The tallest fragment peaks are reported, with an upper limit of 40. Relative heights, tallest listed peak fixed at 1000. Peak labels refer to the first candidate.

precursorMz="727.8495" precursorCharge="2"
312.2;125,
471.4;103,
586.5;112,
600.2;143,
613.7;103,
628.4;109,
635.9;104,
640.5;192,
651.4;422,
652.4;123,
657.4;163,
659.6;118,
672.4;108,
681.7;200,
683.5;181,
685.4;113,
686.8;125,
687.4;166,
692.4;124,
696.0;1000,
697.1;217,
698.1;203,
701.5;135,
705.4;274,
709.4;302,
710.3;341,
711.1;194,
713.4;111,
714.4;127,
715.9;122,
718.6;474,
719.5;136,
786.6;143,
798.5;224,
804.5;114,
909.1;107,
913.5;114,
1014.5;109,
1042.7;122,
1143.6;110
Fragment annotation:
  312.2 y2
  586.5 y9 2+
  651.4 y5
  652.4 y5 iso1
  657.4 b6
  718.6 parent-H2O 2+
  798.5 y6
  804.5 b7
  913.5 y7
  1014.5 b9
  1143.6 b10
Putative peptide: IGLEEDM[Oxidation]PIEHR
Match probability: 99%
Chemical formula: C61H99N17O22S
Backbone bonds with an ion: 6 of 11
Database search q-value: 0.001
Observed mass: 1453.684 Da
Order not fixed by the main ion series: I1-L3, P8-I9, H11-R12

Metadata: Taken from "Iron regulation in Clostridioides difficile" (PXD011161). Material from Clostridioides difficile 050-P50-2011 was analysed. Recorded for this sample: material: cells (cytoplasmic proteome); genotype: wild type; treatment: high iron; dose: 15 µM iron; time: exponential growth phase; medium: Clostridium difficile minimal medium (CDMM). Peptides were generated by digestion with trypsin. Instrument used: LTQ Orbitrap Elite. Fragmentation used: CID. The fragment scans are low resolution (about ±0.5 m/z).